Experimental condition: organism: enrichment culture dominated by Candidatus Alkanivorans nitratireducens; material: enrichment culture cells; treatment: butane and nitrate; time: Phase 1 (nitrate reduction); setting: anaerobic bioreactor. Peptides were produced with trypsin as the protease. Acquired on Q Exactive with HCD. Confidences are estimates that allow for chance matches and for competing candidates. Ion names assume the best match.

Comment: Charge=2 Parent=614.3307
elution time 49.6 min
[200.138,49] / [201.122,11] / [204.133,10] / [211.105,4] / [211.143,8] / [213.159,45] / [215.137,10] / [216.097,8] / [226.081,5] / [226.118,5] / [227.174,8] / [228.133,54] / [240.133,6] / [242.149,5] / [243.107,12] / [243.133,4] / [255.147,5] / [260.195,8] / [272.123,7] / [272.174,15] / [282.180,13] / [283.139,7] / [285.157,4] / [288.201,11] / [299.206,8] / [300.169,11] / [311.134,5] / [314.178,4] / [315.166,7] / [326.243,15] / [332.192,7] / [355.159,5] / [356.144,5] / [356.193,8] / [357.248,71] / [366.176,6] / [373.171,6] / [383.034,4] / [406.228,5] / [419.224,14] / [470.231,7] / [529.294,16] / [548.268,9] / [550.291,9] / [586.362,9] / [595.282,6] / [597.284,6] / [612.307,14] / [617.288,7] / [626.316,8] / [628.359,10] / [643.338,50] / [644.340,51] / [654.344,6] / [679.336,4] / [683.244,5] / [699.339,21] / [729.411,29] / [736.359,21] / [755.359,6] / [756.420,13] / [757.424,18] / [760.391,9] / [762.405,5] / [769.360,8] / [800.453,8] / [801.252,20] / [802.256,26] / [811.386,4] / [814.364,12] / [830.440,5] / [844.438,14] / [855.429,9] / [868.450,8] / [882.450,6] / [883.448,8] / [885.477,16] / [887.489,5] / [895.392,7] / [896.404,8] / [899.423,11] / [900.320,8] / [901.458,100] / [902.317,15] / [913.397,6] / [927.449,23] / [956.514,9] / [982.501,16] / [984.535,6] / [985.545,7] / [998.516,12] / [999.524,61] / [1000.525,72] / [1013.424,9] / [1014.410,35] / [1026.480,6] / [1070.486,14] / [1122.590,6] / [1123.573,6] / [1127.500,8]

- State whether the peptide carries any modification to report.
  None.

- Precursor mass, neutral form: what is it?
  Take the m/z, subtract 1.00728, multiply what remains by 2, and you get 1226.647 Da.

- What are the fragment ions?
  260.20 = y2+; 357.25 = y3+; 529.29 = y5+; 628.36 = y6+; 729.41 = y7+; 844.44 = y8+; 901.46 = y9+; 1000.53 = y10+; 228.13 = b3+; 883.45 = y9-H2O+; 200.14 = a3+; 272.12 = internal-VGD; 373.17 = internal-VGDT

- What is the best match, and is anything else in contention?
  - AGVVGDTVGDPLK (secure, 99%)